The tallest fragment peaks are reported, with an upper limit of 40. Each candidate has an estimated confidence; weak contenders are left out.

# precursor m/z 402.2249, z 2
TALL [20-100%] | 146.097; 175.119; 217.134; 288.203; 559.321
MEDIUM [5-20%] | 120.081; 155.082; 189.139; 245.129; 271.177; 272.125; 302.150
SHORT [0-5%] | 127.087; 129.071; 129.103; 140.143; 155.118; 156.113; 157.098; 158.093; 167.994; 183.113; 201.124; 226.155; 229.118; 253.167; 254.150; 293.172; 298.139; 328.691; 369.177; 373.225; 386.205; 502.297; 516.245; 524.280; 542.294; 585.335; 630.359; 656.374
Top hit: [Delta:H(2)C(2)]-FAGVDIR (likely)
Precursor neutral mass: 802.435 Da
Peak assignments:
120.081 F immonium
129.103 GV-CO internal
146.097 a1
157.098 GV internal
158.093 y1-NH3
175.119 y1
201.124 DI-CO internal
217.134 a2
229.118 DI internal
245.129 b2
271.177 y2-NH3
272.125 GVD internal
288.203 y2
302.150 b3
386.205 y3-NH3
502.297 y4
516.245 b5
542.294 y5-NH3
559.321 y5
630.359 y6

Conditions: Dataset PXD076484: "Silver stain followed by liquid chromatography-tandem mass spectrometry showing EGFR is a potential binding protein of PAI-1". Source organism: Homo sapiens. Conditions of this sample: strain: Panc-1; material: pancreatic ductal adenocarcinoma cells; treatment: pull-down with bait Flag-PAI-1; extract: anti-Flag immunoprecipitate. Digestion protease: trypsin. Fragmentation was carried out by HCD, with Q Exactive Plus as the instrument.